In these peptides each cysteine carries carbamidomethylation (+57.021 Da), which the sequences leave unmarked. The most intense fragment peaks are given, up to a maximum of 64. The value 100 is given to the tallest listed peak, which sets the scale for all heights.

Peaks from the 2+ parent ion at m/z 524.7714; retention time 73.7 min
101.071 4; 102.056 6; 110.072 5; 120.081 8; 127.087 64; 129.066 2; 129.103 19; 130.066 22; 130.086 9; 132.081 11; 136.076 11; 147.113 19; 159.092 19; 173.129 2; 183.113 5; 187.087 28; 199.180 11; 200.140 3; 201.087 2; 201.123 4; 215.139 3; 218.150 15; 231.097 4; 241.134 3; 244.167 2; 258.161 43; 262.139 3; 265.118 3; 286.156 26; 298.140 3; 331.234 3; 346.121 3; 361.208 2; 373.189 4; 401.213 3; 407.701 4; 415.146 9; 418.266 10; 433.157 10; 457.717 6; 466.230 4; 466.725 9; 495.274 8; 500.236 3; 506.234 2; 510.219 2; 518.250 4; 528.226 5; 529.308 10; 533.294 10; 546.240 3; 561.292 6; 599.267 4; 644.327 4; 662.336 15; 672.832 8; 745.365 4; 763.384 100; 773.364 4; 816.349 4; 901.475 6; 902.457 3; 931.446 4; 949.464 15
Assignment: VWTEDSIAK (very high, 99%)
Elemental formula: C47H73N11O16 | Mass error: +4.4 ppm | Intensity explained: 55% | Cleavages seen: 8 of 8 | Protein match: N-acetylneuraminate (7)9-O-acetyltransferase (CASD1, Q96PB1) | Residues: 150-158 | Measured neutral mass: 1047.528 Da
Annotation:
101.071 4 (unknown); 102.056 6 (immonium E); 110.072 5 (unknown); 120.081 8 (unknown); 127.087 64 (unknown); 129.066 2 (unknown); 129.103 19 (y1-H2O); 130.066 22 (unknown); 130.086 9 (y1-NH3); 132.081 11 (unknown); 136.076 11 (unknown); 147.113 19 (y1); 159.092 19 (immonium W); 173.129 2 (unknown); 183.113 5 (unknown); 187.087 28 (unknown); 199.180 11 (unknown); 200.140 3 (y2-H2O); 201.087 2 (unknown); 201.123 4 (y2-NH3); 215.139 3 (unknown); 218.150 15 (y2); 231.097 4 (internal TE); 241.134 3 (unknown); 244.167 2 (unknown); 258.161 43 (a2); 262.139 3 (unknown); 265.118 3 (unknown); 286.156 26 (b2); 298.140 3 (unknown); 331.234 3 (y3); 346.121 3 (unknown); 361.208 2 (unknown); 373.189 4 (y7-H2O²⁺); 401.213 3 (unknown); 407.701 4 (unknown); 415.146 9 (unknown); 418.266 10 (y4); 433.157 10 (internal TEDS); 457.717 6 (unknown); 466.230 4 (y8-H2O²⁺); 466.725 9 (y8-NH3²⁺); 495.274 8 (unknown); 500.236 3 (unknown); 506.234 2 (unknown); 510.219 2 (unknown); 518.250 4 (unknown); 528.226 5 (unknown); 529.308 10 (unknown); 533.294 10 (y5); 546.240 3 (unknown); 561.292 6 (unknown); 599.267 4 (unknown); 644.327 4 (y6-H2O); 662.336 15 (y6); 672.832 8 (unknown); 745.365 4 (unknown); 763.384 100 (y7); 773.364 4 (unknown); 816.349 4 (unknown); 901.475 6 (unknown); 902.457 3 (unknown); 931.446 4 (y8-H2O); 949.464 15 (y8)

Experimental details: organism=Homo sapiens. Sample details: material: colorectal tissue, microdissected cells (FFPE); clinical group: adenoma. Digested with trypsin. Fragmentation type: HCD.